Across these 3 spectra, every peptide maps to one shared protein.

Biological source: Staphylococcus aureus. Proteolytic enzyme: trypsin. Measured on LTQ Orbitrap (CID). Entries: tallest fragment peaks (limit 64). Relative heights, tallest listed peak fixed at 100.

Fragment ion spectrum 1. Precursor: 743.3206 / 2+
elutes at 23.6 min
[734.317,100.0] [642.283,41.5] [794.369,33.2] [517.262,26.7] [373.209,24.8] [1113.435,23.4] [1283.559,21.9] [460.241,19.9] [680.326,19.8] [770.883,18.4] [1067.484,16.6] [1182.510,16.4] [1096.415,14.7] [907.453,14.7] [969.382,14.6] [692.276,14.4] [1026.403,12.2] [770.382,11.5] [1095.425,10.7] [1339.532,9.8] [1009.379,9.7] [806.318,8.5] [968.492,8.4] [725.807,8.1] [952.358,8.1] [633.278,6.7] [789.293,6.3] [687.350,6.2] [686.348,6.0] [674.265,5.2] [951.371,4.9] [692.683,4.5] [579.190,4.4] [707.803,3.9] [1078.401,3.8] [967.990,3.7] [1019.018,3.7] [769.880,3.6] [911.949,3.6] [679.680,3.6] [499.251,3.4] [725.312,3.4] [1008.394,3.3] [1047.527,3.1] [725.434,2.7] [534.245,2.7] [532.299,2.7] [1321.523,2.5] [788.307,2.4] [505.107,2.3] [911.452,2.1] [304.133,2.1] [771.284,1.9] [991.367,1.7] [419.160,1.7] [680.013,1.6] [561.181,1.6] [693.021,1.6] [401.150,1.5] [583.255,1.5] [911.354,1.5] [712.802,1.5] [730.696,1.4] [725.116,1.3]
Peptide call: AMTDC[Carbamidomethyl]LNYGSPEK
Certainty: confident
Peak annotations:
[734.317,100.0] [prec-H2O²⁺] [642.283,41.5] [y11²⁺] [794.369,33.2] [y7] [517.262,26.7] [y5] [373.209,24.8] [y3] [1113.435,23.4] [b10] [1283.559,21.9] [y11] [460.241,19.9] [y4] [680.326,19.8] [y6] [770.883,18.4] [none] [1067.484,16.6] [y9] [1182.510,16.4] [y10] [1096.415,14.7] [b10-NH3] [907.453,14.7] [y8] [969.382,14.6] [b8] [692.276,14.4] [b6] [1026.403,12.2] [b9] [770.382,11.5] [none] [1095.425,10.7] [b10-H2O] [1339.532,9.8] [b12] [1009.379,9.7] [b9-NH3] [806.318,8.5] [b7] [968.492,8.4] [none] [725.807,8.1] [none] [952.358,8.1] [b8-NH3] [633.278,6.7] [y11-H2O²⁺] [789.293,6.3] [b7-NH3] [687.350,6.2] [none] [686.348,6.0] [none] [674.265,5.2] [b6-H2O] [951.371,4.9] [b8-H2O] [692.683,4.5] [none] [579.190,4.4] [b5] [707.803,3.9] [y12²⁺] [1078.401,3.8] [none] [967.990,3.7] [none] [1019.018,3.7] [none] [769.880,3.6] [none] [911.949,3.6] [none] [679.680,3.6] [none] [499.251,3.4] [y5-H2O] [725.312,3.4] [none] [1008.394,3.3] [b9-H2O] [1047.527,3.1] [none] [725.434,2.7] [none] [534.245,2.7] [y9²⁺] [532.299,2.7] [none] [1321.523,2.5] [b12-H2O] [788.307,2.4] [b7-H2O] [505.107,2.3] [none] [911.452,2.1] [none] [304.133,2.1] [b3] [771.284,1.9] [none] [991.367,1.7] [none] [419.160,1.7] [b4] [680.013,1.6] [none] [561.181,1.6] [b5-H2O] [693.021,1.6] [none] [401.150,1.5] [b4-H2O] [583.255,1.5] [none] [911.354,1.5] [none] [712.802,1.5] [none] [730.696,1.4] [none] [725.116,1.3] [none]

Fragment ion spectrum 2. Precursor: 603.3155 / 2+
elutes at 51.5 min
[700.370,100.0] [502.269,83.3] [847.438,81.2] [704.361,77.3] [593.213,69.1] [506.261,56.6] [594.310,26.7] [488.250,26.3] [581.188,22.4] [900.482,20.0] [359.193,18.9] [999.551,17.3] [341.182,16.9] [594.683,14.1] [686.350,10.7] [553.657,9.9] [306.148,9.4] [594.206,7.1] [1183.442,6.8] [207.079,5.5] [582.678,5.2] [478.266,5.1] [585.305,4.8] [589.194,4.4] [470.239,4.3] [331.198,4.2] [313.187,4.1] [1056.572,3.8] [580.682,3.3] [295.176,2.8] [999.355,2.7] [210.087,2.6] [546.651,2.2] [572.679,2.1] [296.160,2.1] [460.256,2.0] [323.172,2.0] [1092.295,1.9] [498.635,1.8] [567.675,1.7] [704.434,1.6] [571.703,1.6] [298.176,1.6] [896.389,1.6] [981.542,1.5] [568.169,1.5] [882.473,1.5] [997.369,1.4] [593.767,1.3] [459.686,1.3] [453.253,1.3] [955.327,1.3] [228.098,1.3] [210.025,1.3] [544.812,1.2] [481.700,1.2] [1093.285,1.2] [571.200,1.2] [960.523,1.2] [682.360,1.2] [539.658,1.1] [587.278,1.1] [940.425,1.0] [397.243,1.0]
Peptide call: GTSIFPTPVVGM
Certainty: confident
Peak annotations:
[700.370,100.0] [y7] [502.269,83.3] [y5] [847.438,81.2] [y8] [704.361,77.3] [b7] [593.213,69.1] [none] [506.261,56.6] [b5] [594.310,26.7] [prec-H2O²⁺] [488.250,26.3] [b5-H2O] [581.188,22.4] [none] [900.482,20.0] [b9] [359.193,18.9] [b4] [999.551,17.3] [b10] [341.182,16.9] [b4-H2O] [594.683,14.1] [none] [686.350,10.7] [b7-H2O] [553.657,9.9] [none] [306.148,9.4] [y3] [594.206,7.1] [none] [1183.442,6.8] [none] [207.079,5.5] [y2] [582.678,5.2] [none] [478.266,5.1] [a5] [585.305,4.8] [b6-H2O] [589.194,4.4] [none] [470.239,4.3] [none] [331.198,4.2] [a4] [313.187,4.1] [none] [1056.572,3.8] [b11] [580.682,3.3] [none] [295.176,2.8] [none] [999.355,2.7] [none] [210.087,2.6] [none] [546.651,2.2] [none] [572.679,2.1] [none] [296.160,2.1] [PTP internal] [460.256,2.0] [none] [323.172,2.0] [none] [1092.295,1.9] [none] [498.635,1.8] [none] [567.675,1.7] [none] [704.434,1.6] [none] [571.703,1.6] [none] [298.176,1.6] [TPV internal] [896.389,1.6] [none] [981.542,1.5] [b10-H2O] [568.169,1.5] [none] [882.473,1.5] [b9-H2O] [997.369,1.4] [none] [593.767,1.3] [none] [459.686,1.3] [none] [453.253,1.3] [none] [955.327,1.3] [none] [228.098,1.3] [b3-H2O] [210.025,1.3] [none] [544.812,1.2] [none] [481.700,1.2] [none] [1093.285,1.2] [none] [571.200,1.2] [none] [960.523,1.2] [y9] [682.360,1.2] [y7-H2O] [539.658,1.1] [none] [587.278,1.1] [none] [940.425,1.0] [none] [397.243,1.0] [TPVV internal]

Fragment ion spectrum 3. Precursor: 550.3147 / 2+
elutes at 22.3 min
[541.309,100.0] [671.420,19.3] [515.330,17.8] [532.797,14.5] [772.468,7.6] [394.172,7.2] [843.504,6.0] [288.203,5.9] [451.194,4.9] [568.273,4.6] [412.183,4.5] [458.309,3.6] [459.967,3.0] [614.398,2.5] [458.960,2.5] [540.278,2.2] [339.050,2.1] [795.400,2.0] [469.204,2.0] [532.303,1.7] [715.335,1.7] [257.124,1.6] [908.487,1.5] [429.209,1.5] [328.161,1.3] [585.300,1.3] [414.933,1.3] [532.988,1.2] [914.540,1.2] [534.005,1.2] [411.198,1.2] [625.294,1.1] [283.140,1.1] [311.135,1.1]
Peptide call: QGAATGVGGIIR
Certainty: confident
Peak annotations:
[541.309,100.0] [prec-H2O²⁺] [671.420,19.3] [y7] [515.330,17.8] [y5] [532.797,14.5] [none] [772.468,7.6] [y8] [394.172,7.2] [none] [843.504,6.0] [y9] [288.203,5.9] [y2] [451.194,4.9] [none] [568.273,4.6] [b7-NH3] [412.183,4.5] [b5-NH3] [458.309,3.6] [y4] [459.967,3.0] [none] [614.398,2.5] [y6] [458.960,2.5] [none] [540.278,2.2] [none] [339.050,2.1] [none] [795.400,2.0] [b10-NH3] [469.204,2.0] [b6-NH3] [532.303,1.7] [none] [715.335,1.7] [none] [257.124,1.6] [b3] [908.487,1.5] [b11-NH3] [429.209,1.5] [b5] [328.161,1.3] [b4] [585.300,1.3] [b7] [414.933,1.3] [none] [532.988,1.2] [none] [914.540,1.2] [y10] [534.005,1.2] [none] [411.198,1.2] [b5-H2O] [625.294,1.1] [b8-NH3] [283.140,1.1] [none] [311.135,1.1] [b4-NH3]

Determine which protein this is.
Phosphoribosylformylglycinamidine synthase subunit PurL (purL, P65900).

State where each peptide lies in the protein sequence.
QGAATGVGGIIR (110-121), AMTDCLNYGSPEK (492-504), GTSIFPTPVVGM (542-553).

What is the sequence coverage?
The covered part amounts to 37 of 729 residues (5%).